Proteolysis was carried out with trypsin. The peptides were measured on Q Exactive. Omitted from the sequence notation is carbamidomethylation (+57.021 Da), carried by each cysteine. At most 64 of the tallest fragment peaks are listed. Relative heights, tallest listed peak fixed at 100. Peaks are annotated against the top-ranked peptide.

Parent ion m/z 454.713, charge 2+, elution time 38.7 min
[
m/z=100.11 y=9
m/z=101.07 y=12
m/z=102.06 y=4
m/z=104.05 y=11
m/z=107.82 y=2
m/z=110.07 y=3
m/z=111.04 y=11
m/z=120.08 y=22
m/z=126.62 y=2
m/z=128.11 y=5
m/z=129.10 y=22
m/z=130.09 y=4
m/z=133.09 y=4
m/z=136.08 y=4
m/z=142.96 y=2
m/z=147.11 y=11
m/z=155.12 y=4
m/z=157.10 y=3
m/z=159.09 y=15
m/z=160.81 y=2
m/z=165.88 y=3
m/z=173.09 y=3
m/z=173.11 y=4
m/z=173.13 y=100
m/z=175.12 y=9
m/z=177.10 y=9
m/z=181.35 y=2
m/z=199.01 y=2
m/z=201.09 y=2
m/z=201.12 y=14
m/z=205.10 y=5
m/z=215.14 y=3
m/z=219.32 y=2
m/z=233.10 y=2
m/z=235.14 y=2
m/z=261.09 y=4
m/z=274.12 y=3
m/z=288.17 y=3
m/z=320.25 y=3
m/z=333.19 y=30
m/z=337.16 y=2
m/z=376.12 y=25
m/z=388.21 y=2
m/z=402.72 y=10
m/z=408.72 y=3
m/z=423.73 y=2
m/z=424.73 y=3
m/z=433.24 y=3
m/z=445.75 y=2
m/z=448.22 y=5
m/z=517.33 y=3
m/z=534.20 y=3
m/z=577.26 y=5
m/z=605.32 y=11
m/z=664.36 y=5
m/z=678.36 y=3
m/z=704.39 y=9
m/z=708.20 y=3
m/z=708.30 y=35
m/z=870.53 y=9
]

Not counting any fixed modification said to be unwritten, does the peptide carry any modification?
None.

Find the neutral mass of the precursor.
With 1.00728 as the proton mass, (m/z − 1.00728) × 2 = 907.411 Da.

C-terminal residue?
Lysine, symbol K.

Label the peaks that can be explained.
immonium E = 102.06; immonium M = 104.05; y_1-H2O+ = 129.10; y_1-NH3+ = 130.09; y_1+ = 147.11; immonium W = 159.09; a_2+ = 173.13; b_2+ = 201.12; ME-CO internal = 233.10; ME internal = 261.09; y_2+ = 333.19; MED internal = 376.12; y_3+ = 448.22; y_4+ = 577.26; y_5+ = 708.30

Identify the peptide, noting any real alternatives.
TVMEDWK (high, 99%)

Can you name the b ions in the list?
b2.

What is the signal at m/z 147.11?
m/z 147.11 is y_1+: the last residue (K), charge 1+.

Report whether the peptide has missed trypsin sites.
None were missed.

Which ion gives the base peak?
m/z 173.13 corresponds to a_2+, i.e. the first 2 residues (TV), charge 1+, minus CO.